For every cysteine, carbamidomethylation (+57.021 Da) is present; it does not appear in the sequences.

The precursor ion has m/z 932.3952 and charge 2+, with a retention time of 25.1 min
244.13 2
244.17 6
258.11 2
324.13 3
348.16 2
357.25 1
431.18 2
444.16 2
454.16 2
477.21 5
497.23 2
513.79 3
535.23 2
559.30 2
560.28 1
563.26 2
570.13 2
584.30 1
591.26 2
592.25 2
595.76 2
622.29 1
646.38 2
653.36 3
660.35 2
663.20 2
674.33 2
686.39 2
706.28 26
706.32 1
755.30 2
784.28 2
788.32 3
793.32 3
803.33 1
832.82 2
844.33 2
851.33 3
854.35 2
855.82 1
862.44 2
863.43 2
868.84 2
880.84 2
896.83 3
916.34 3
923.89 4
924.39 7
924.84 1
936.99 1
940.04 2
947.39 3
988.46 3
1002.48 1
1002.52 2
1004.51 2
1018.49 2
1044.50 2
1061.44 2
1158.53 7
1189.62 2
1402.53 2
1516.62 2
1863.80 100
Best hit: [-17.0265]-QHVENDPGSNEDSDIPK (99%)
Mods: cyclisation to pyroglutamate on the N-terminus
Molecular formula: C76H114N22O33
Precursor error: -8.6 ppm
Cleavages seen: 11 of 16
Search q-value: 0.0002
Stretches of unproven order: Q1-V3, G8-S9, S13-D14, P16-K17
Ions assigned:
y2 244.17
b3 348.16
y3 357.25
b4 477.21
y5 559.30
a5 563.26
b5 591.26
y6 674.33
b6 706.28
b7 803.33
p-NH3++ 923.89
b9 947.39
b10 1061.44
y11 1158.53
y14 1516.62
p 1863.80

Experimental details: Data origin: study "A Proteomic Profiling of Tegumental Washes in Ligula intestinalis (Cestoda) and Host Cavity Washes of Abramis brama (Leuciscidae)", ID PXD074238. Experimental condition: extract: PBS wash with protease inhibitors. Proteins were proteolysed with trypsin. Analysis was carried out on timsTOF Pro.